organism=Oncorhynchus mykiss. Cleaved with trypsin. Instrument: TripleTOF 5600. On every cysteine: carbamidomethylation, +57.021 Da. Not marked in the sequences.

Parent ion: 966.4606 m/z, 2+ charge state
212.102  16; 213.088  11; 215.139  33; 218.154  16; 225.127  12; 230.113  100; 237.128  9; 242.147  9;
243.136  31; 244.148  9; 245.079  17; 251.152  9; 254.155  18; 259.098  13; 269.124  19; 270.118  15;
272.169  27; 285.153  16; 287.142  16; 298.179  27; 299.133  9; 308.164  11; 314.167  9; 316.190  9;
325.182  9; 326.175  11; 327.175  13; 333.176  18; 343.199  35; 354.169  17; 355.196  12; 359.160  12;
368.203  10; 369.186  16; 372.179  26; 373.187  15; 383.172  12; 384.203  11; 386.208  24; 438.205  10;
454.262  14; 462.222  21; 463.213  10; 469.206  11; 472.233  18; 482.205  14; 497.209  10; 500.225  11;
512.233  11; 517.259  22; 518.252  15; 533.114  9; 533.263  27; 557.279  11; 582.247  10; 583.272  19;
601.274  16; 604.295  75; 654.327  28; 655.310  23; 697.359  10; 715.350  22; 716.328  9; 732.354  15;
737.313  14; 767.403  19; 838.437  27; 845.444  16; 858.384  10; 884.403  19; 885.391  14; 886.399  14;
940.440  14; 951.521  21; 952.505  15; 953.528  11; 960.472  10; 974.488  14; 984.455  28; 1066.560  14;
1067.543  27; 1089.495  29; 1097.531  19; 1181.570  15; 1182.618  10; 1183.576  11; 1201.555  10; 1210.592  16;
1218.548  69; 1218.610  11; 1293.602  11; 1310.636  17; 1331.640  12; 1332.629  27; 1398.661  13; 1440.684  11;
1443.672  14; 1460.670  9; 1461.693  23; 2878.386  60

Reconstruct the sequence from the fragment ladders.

The precursor m/z of 966.4606 at charge 2+ translates to a neutral mass of 1930.907 Da.

The y series is read from the C-terminus and starts from water plus a proton (19.018):
y2 218.154: +199.136 = a mass that would fit A + K
y3 333.176: +115.022 = D
y4 462.222: +129.046 = E
y5 533.263: +71.041 = A
y6 604.295: +71.032 = A
y7 732.354: +128.059 = Q
y8 845.444: +113.090 = L/I
y9 974.488: +129.044 = E
y10 1089.495: +115.007 = D
y11 1218.548: +129.053 = E
y12 1331.640: +113.092 = L/I
y13 1460.670: +129.030 = E
End of the y ladder to MH+: 471.24 = a gap (residues unknown)

b series, reading in from the N-terminus, initial value a proton (1.007):
b2 230.113: +229.106 = a mass that would fit Q + T
b3 343.199: +113.086 = L/I
b4 472.233: +129.034 = E
b5 601.274: +129.041 = E

These singly charged ions give only part of the sequence: [229.106 Da]LEELEDELQAAED[199.136 Da]. Each L may be isoleucine.

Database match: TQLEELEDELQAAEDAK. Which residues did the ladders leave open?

The gap of 229.106 is TQ, calculated 229.106.
The gap of 199.136 is AK, calculated 199.132.
The whole peptide comes to 1930.901 Da, against 1930.907 measured.

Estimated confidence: 99%
Fragment annotation:
b2	230.113
y6	604.295
y11	1218.548
b3	343.199
y10	1089.495
y5	533.263
int. LEE	372.179
y4	462.222
b5-H2O	583.272
y3	333.176
b4	472.233
int. LEE-H2O	354.169
b11-H2O	1310.636
b5	601.274
y8	845.444
y2	218.154
b2-H2O	212.102
y7	732.354
y9	974.488
y13-NH3	1443.672
b8-H2O	940.440
y12	1331.640
b2-NH3	213.088
b3-NH3	326.175
y13	1460.670
b3-H2O	325.182
Probably co-isolated: VGQTLTITGIPNSEATHFVINVGNSEDDLALHMNPR/4 at m/z 965.99, with y4 517.259, y6 767.403, y7 838.437, y8 951.521, y10 1181.570